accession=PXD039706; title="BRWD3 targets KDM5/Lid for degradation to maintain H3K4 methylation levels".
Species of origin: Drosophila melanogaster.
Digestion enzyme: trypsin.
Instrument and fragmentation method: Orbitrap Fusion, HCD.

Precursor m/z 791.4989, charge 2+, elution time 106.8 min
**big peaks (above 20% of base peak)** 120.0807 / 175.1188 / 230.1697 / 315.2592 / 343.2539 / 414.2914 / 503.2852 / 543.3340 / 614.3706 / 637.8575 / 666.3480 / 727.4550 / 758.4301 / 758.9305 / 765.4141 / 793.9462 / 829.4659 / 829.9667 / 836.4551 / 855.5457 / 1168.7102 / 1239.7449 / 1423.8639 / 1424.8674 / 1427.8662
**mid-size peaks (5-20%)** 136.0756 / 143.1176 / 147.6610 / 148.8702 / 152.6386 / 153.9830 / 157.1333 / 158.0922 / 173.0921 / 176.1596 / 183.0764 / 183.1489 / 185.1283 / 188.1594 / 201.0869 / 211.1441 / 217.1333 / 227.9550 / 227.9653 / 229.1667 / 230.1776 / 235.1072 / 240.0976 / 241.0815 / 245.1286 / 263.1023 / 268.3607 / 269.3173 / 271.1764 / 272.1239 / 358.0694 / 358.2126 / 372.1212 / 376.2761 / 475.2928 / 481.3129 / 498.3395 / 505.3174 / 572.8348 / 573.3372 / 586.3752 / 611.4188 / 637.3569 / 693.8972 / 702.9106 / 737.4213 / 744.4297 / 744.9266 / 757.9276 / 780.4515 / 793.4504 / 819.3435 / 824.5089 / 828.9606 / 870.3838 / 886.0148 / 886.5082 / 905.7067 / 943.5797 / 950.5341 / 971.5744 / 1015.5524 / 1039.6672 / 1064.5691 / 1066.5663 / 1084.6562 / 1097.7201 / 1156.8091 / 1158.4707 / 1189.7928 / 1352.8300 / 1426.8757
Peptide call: (+229.16)-IAEALPFLPLLR
ID confidence: high, 99%
Bond coverage: 9 of 11
Neutral mass: 1580.983 Da
Peak identities: 175.1188: y1 | 498.3395: y4 | 611.4188: y5 | 855.5457: y7 | 1039.6672: y9 | 1168.7102: y10 | 1239.7449: y11 | 343.2539: b1 | 414.2914: b2 | 543.3340: b3 | 614.3706: b4 | 727.4550: b5 | 824.5089: b6 | 971.5744: b7 | 1084.6562: b8 | 158.0922: y1-NH3 | 271.1764: y2-NH3 | 481.3129: y4-NH3 | 315.2592: a1 | 586.3752: a4 | 943.5797: a7 | 272.1239: internal-AEA | 358.2126: internal-LPF | 120.0807: Imm-F | 230.1697: cleaved tag